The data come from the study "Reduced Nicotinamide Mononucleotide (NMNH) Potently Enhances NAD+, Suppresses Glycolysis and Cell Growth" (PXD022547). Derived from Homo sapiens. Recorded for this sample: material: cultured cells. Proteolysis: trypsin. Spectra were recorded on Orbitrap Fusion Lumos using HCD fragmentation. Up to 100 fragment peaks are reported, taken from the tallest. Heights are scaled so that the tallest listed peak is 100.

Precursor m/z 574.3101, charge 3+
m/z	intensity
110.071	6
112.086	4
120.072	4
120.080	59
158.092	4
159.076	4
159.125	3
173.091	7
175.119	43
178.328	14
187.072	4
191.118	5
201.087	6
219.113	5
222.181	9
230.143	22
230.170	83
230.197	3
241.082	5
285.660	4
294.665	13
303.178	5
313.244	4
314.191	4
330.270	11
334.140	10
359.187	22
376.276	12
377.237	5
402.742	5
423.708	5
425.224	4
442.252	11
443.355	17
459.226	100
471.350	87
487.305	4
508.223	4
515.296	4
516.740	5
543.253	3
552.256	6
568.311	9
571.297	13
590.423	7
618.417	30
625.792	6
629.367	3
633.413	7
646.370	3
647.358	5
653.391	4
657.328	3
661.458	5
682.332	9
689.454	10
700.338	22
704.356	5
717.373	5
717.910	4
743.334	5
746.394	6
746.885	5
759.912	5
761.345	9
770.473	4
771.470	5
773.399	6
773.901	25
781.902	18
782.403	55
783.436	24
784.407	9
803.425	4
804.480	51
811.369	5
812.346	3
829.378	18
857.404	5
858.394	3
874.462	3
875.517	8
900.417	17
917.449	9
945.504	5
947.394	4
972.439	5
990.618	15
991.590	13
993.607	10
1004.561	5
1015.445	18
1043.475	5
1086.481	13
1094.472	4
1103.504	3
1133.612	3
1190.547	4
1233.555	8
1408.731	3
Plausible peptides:
* [TMT6plex]-KLFADAEEEQRR, probability 95%
PTMs: a TMT 6/10/11-plex tag on the N-terminus | Molecular formula: C71[13C]4H122N21[15N]O24 | Matched intensity: 70% | Bond coverage: 10 of 11 | Protein: Vesicle-fusing ATPase (NSF, P46459) | Location: 304-315 | Neutral mass: 1719.908 Da
Peak assignments:
175.119	y1
230.143	y3^2
294.665	y4^2
359.187	y5^2
423.708	y6^2
917.449	y7
459.226	y7^2
516.740	y8^2
1103.504	y9
552.256	y9^2
625.792	y10^2
682.332	y11^2
471.350	b2
618.417	b3
689.454	b4
804.480	b5
402.742	b5^2
875.517	b6
1004.561	b7
1133.612	b8
773.901	b11^2
158.092	y1-NH3
314.191	y2-NH3
442.252	y3-NH3
571.297	y4-NH3
285.660	y4-H2O^2
700.338	y5-NH3
829.378	y6-NH3
900.417	y7-NH3
1015.445	y8-NH3
508.223	y8-NH3^2
1086.481	y9-NH3
543.253	y9-H2O^2
1233.555	y10-NH3
330.270	a1
443.355	a2
590.423	a3
661.458	a4
568.311	parent-H2O^3
159.076	AD-CO internal
173.091	AE-CO internal
187.072	AD internal
191.118	FA-CO internal
201.087	AE internal
219.113	FA internal
334.140	FAD internal
112.086	Imm-R-NH3
120.080	Imm-F
230.170	cleaved tag